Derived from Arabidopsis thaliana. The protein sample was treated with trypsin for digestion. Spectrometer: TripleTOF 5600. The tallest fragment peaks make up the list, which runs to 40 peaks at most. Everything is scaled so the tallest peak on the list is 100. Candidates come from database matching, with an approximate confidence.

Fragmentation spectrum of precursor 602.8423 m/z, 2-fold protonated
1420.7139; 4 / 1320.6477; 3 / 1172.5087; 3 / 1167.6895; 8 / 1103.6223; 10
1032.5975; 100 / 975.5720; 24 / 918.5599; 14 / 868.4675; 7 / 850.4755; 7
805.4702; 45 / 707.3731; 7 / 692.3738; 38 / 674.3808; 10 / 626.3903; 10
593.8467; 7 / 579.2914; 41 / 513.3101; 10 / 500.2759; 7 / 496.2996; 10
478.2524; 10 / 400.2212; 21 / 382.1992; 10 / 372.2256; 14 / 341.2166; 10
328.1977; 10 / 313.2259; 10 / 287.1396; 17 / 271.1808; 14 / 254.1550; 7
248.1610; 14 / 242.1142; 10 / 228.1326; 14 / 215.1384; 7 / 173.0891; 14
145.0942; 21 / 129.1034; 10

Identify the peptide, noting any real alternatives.
  TAGGLLLTETTK | 0.99

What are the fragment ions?
248.1610 = y2, 478.2524 = y4, 579.2914 = y5, 692.3738 = y6, 805.4702 = y7, 918.5599 = y8, 975.5720 = y9, 1032.5975 = y10, 1103.6223 = y11, 173.0891 = b2, 287.1396 = b4, 400.2212 = b5, 513.3101 = b6, 626.3903 = b7, 129.1034 = y1-18, 674.3808 = y6-18, 372.2256 = a5, 593.8467 = precursor-18(2+), 215.1384 = LT internal, 341.2166 = GGLL internal